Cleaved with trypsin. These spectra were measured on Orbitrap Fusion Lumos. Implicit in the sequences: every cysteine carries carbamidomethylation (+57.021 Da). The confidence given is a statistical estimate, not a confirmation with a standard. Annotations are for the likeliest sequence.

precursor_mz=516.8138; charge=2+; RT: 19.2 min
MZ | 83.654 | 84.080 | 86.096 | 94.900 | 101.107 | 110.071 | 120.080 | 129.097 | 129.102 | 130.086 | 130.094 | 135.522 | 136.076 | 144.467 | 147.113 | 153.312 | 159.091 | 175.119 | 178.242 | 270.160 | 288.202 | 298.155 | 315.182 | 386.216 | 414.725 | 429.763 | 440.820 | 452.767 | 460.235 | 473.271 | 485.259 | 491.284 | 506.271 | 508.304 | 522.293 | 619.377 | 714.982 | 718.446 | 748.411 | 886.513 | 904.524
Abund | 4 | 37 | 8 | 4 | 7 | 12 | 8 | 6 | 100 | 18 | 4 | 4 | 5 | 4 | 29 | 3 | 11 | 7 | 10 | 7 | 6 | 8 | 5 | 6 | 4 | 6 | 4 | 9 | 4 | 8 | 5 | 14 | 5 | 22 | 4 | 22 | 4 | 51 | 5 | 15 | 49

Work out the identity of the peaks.
147.113 (y1 +K); 491.284 (y5); 619.377 (y6 +K); 718.446 (y7 +V); 904.524 (y8 +W); 452.767 (y8 2+); 315.182 (b2 +KW); 886.513 (b8); 129.102 (y1-H2O); 130.086 (y1-NH3); 473.271 (y5-H2O); 298.155 (b2-NH3); 101.107 (a1); 508.304 (precursor-NH3 2+); 84.080 (imm(K-NH3)); 159.091 (imm(W))

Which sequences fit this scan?
KWVKSGTVK (confidence 99%)

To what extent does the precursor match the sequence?
The theoretical m/z is 516.8137, which gives an error of +0.3 ppm.

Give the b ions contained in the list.
b2 and b8.

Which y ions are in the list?
y1, y5, y6, y7 and y8.

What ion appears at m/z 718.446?
The peak at m/z 718.446 comes from y7, that is, the last 7 residues (VKSGTVK), charge 1+.